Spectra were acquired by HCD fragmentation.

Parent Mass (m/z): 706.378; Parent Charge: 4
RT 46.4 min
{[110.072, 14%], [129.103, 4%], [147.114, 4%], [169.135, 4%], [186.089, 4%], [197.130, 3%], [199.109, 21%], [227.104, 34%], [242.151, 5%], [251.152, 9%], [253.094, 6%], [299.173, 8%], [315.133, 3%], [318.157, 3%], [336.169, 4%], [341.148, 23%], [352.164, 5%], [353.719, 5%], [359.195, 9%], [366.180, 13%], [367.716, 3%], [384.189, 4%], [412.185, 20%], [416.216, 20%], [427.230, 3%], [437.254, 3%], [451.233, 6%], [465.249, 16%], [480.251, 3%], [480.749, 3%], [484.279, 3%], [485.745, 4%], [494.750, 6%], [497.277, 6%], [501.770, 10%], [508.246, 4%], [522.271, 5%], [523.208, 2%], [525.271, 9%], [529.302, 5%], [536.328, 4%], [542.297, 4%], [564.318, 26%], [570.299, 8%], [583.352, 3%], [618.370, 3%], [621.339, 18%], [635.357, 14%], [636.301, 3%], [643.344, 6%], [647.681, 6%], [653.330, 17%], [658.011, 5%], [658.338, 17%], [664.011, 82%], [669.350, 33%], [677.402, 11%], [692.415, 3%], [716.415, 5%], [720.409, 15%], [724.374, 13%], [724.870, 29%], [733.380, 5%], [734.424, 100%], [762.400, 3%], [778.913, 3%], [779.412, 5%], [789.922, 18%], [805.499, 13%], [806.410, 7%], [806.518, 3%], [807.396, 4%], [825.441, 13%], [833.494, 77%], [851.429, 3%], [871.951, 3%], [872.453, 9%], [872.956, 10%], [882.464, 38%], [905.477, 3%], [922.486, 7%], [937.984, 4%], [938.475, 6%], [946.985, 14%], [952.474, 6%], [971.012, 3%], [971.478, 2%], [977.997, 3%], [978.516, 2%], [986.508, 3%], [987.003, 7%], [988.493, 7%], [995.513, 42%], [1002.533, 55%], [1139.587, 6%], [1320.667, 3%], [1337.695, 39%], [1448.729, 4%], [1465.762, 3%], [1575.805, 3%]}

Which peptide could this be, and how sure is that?
LHDVVLGVPENALQPTHPVYNIGPDK
Conf.: 99%

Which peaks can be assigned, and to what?
147.114 y1 +K, 359.195 y3 +PD, 416.216 y4 +G, 529.302 y5 +I, 643.344 y6 +N, 806.410 y7 +Y, 905.477 y8 +V, 1002.533 y9 +P, 501.770 y9²⁺, 1139.587 y10 +H, 570.299 y10²⁺, 1337.695 y12 +PT, 669.350 y12²⁺, 1465.762 y13 +Q, 733.380 y13²⁺, 789.922 y14²⁺ +L, 825.441 y15²⁺ +A, 882.464 y16²⁺ +N, 946.985 y17²⁺ +E, 995.513 y18²⁺ +P, 664.011 y18³⁺, 251.152 b2 +LH, 366.180 b3 +D, 465.249 b4 +V, 564.318 b5 +V, 677.402 b6 +L, 734.424 b7 +G, 367.716 b7²⁺, 833.494 b8 +V, 129.103 y1-H2O, 1320.667 y12-NH3, 1448.729 y13-NH3, 724.374 y13-H2O²⁺, 724.870 y13-NH3²⁺, 937.984 y17-H2O²⁺, 938.475 y17-NH3²⁺, 986.508 y18-H2O²⁺, 987.003 y18-NH3²⁺, 716.415 b7-H2O, 437.254 a4, 805.499 a8, 169.135 internal VP-CO, 186.089 internal NA, 197.130 internal VP, 199.109 internal PT, 227.104 internal PE, 242.151 internal LQ, 253.094 internal HD, 299.173 internal NAL, 315.133 internal ENA, 318.157 internal PTH-H2O, 336.169 internal PTH, 341.148 internal PEN, 352.164 internal HDV, 412.185 internal PENA, 427.230 internal NALQ, 451.233 internal HDVV, 525.271 internal PENAL, 653.330 internal PENALQ, 110.072 H immonium

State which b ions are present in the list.
b2, b3, b4, b5, b6, b7 and b8.

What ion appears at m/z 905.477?
The ion at m/z 905.477 is y8, corresponding to the last 8 residues (VYNIGPDK), charge 1+.